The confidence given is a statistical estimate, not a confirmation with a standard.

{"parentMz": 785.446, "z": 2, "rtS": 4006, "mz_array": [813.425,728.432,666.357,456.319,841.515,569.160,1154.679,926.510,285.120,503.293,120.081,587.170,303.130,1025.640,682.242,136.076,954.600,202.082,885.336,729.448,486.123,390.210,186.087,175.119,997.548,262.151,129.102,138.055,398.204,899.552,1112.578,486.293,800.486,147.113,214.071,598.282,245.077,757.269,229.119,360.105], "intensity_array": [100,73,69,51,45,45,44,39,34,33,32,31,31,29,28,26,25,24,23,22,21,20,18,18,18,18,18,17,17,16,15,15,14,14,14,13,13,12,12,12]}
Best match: SNTIEALIGNTPLVK
Assignment confidence: near certain
Modified residues: none; Formula: C69H120N18O23; Intensity explained: 37%; Cleavages seen: 9 of 14; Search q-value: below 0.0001; Measured neutral mass: 1568.877 Da; Order taken from the database: S1-N2, G9-T11, P12-V14
Explained peaks: 728.43 is y7, 456.32 is y4, 841.52 is y8, 1154.68 is y11, 285.12 is b3-H2O, 303.13 is b3, 1025.64 is y10, 954.60 is y9, 202.08 is b2, 129.10 is y1-H2O, 398.20 is b4-H2O, 147.11 is y1, 598.28 is b6-H2O

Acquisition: This sample is of Maribacter sp. MAR_2009_72 origin. Experimental condition: strain: MAR_2009_72 (DSM 29384); material: cells; medium: HaHa_100V with 0.3 g/L casamino acids; treatment: galactose; dose: 2 g/L; time: harvest at OD600 0.25. For digestion, trypsin was used. Acquisition details: instrument Q Exactive HF, fragmentation HCD.